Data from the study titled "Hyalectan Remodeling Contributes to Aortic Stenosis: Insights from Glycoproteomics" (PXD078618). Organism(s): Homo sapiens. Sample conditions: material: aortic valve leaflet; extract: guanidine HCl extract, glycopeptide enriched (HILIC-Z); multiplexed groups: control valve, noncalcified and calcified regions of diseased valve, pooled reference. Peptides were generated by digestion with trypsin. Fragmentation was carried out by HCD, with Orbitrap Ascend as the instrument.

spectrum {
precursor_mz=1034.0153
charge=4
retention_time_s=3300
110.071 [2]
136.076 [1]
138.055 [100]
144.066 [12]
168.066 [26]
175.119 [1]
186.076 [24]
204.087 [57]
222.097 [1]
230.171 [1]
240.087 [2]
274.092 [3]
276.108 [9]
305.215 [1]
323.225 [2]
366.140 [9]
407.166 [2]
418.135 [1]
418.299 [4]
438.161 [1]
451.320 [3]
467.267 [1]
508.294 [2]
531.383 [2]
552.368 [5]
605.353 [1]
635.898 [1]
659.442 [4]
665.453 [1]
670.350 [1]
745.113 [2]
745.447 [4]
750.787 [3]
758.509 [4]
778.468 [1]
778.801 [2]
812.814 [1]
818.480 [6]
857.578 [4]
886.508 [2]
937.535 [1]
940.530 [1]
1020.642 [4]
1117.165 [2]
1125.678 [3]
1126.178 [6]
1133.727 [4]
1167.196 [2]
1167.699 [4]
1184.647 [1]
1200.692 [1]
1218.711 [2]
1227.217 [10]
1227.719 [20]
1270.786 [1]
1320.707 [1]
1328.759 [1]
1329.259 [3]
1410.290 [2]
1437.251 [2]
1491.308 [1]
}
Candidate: [TMTpro]-LLQVVYLHSNNITK[TMTpro], glycosylated (about 1882 Da of glycan, composition uncertain), taking the precursor as the M+1 isotope peak 0.90
What each peak is:
110.071 → imm(H)
136.076 → imm(Y)
138.055 → HexNAc fragment
144.066 → HexNAc fragment
168.066 → HexNAc-2H2O
186.076 → HexNAc-H2O
204.087 → HexNAc
274.092 → NeuAc-H2O
305.215 → cleaved tag
366.140 → HexHexNAc
418.299 → b1
451.320 → y1
531.383 → b2
552.368 → y2
635.898 → b8++
659.442 → b3
665.453 → y3
750.787 → Y0+++
758.509 → b4
818.480 → Y1+++
857.578 → b5
1020.642 → b6
1125.678 → Y0++
1126.178 → Y0++ iso1
1133.727 → b7
1227.217 → Y1++
1227.719 → Y1++ iso1
1270.786 → b8
1328.759 → Y2++
1329.259 → Y2++ iso1